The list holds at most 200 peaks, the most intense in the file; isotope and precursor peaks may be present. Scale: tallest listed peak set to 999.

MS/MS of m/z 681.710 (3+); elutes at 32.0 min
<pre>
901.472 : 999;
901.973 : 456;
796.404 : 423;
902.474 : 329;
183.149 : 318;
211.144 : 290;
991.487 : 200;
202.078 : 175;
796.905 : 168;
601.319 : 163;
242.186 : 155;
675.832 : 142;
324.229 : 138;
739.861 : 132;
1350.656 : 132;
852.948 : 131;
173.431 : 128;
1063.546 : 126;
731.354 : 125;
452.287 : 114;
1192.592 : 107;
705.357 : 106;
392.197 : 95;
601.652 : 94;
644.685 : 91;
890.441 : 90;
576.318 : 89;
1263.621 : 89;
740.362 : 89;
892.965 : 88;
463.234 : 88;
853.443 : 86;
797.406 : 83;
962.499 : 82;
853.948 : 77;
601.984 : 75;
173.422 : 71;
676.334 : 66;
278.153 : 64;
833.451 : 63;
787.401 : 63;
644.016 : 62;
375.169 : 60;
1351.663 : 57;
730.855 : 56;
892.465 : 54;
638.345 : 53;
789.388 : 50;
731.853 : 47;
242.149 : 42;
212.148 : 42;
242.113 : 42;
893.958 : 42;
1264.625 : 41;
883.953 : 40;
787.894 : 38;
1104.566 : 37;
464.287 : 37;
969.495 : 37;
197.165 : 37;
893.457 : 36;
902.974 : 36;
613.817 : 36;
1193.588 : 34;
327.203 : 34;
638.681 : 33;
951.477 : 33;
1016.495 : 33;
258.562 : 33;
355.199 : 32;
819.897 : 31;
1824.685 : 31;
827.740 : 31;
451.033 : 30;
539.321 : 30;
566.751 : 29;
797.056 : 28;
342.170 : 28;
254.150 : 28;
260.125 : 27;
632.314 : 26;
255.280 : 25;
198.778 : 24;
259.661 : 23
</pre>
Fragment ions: 278.15 is y2, 392.20 is y3, 463.23 is y4, 576.32 is y5, 705.36 is y6, 833.45 is y7, 962.50 is y8, 1063.55 is y9, 1192.59 is y10, 1263.62 is y11, 632.31 is y11^2+, 1350.66 is y12, 675.83 is y12^2+, 739.86 is y13^2+, 796.40 is y14^2+, 852.95 is y15^2+, 901.47 is y16^2+, 601.32 is y16^3+, 644.02 is y17^3+, 242.19 is b2, 375.17 is y3-NH3, 730.86 is y13-H2O^2+, 731.35 is y13-NH3^2+, 787.40 is y14-H2O^2+, 892.47 is y16-H2O^2+, 892.97 is y16-NH3^2+, 183.15 is internal PL-CO, 211.14 is internal PL, 242.15 is internal LQ, 324.23 is internal PLL, 452.29 is internal PLLQ, 539.32 is internal PLLQS, 212.15 is internal PL 13C, 601.65 is y16^3+ 13C, 601.98 is y16^3+ 13C2, 676.33 is y12^2+ 13C, 731.85 is y13-NH3^2+ 13C, 740.36 is y13^2+ 13C, 796.91 is y14^2+ 13C, 797.41 is y14^2+ 13C2, 853.44 is y15^2+ 13C, 853.95 is y15^2+ 13C2, 901.97 is y16^2+ 13C, 902.47 is y16^2+ 13C2, 902.97 is y16^2+ 13C3, 1193.59 is y10 13C, 1264.63 is y11 13C, 1351.66 is y12 13C
Rank 1: IKPLLQSAETEKELANMK
ID confidence: 99%
Close rivals: none in contention
Formula: C89H155N23O29S; Calculated monoisotopic mass: 2042.1082 Da; Cleavages seen: 16 of 17; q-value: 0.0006; Neutral mass: 2042.108 Da; Order taken from the database: M17-K18

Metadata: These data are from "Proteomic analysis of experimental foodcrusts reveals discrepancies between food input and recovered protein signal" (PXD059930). Digest: trypsin. Spectra were acquired by HCD fragmentation; the instrument was Orbitrap Fusion.